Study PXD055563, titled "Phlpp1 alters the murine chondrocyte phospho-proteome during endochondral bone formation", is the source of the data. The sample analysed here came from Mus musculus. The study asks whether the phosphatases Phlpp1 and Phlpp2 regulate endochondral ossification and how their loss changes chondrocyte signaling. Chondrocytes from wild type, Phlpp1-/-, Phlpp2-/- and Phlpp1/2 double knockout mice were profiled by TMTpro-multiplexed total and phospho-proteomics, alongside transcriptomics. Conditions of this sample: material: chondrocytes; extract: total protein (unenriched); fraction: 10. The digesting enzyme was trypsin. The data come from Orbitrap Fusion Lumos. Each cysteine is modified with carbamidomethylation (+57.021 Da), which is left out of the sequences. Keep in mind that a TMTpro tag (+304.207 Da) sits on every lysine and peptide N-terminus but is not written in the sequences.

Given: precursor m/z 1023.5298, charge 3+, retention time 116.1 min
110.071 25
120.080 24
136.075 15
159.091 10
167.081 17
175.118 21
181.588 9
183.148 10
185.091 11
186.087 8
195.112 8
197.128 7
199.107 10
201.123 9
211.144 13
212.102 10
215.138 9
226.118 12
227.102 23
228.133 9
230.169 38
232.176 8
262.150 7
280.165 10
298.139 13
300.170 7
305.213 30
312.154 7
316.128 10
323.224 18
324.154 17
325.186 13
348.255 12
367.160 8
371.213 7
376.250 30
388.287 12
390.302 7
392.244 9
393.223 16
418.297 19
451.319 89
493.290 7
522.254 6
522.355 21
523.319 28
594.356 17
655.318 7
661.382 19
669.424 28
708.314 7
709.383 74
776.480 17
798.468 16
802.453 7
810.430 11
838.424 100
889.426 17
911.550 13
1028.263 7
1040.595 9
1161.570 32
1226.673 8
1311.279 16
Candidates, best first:
- AFADEPPEPEASPSLWEIEFAK (firm, 99%)
Precursor error: +0.0 ppm
Cleavages seen: 13 of 21
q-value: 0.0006
Protein: Small ribosomal subunit protein mS31 (Mrps31, Q61733)
Measured neutral mass: 3067.568 Da
Explained peaks:
* 451.319 = y1
* 522.355 = y2
* 669.424 = y3
* 798.468 = y4
* 911.550 = y5
* 1040.595 = y6
* 1226.673 = y7
* 376.250 = b1
* 523.319 = b2
* 594.356 = b3
* 709.383 = b4
* 838.424 = b5
* 1161.570 = b8
* 661.382 = y8-H2O^2
* 348.255 = a1
* 810.430 = a5
* 167.081 = int SP-H2O
* 185.091 = int SP
* 195.112 = int PP
* 199.107 = int EP-CO
* 201.123 = int SL
* 227.102 = int EP
* 298.139 = int PEA
* 300.170 = int LW
* 316.128 = int WE
* 324.154 = int EPP
* 120.080 = F immonium
* 159.091 = W immonium
* 305.213 = whole tag